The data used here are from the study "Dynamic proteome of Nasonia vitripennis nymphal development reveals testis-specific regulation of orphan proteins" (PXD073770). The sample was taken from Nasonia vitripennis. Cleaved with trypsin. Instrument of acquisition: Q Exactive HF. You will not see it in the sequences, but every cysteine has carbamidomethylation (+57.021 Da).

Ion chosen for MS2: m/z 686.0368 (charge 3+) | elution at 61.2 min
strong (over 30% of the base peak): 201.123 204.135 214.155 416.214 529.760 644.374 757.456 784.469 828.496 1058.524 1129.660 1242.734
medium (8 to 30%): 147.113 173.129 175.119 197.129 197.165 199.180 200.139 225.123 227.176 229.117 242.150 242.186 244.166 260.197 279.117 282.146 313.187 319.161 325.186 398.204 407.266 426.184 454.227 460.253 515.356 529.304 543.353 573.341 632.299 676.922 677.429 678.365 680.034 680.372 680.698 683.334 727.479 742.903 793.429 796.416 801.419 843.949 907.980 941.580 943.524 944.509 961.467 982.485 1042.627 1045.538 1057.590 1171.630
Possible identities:
1. QLGATTELADLGTQKLPN[+0.9840]GK | secure
PTMs: deamidation on N18
Molecular formula: C88H150N24O32
Mass error: +1.8 ppm
From protein: Peptidase M20 dimerisation domain-containing protein (A0A7M7HCK2)
Position in protein: 57-76
Neutral mass: 2055.089 Da
Matched peaks: y1 147.113, y2 204.135, y3 319.161, y4 416.214, y5 529.304, y9 943.524, y11 1171.630, y14^2+ 742.903, y15^2+ 793.429, y16^2+ 843.949, y18^2+ 907.980, b2 242.150, y4-18 398.204, b2-17 225.123, b3-17 282.146, b5-17 454.227, b7-18 683.334, b8-18 796.416, b10-18 982.485, a2 214.155, precursor-18^3+ 680.034, precursor-18^3+ M+1 680.372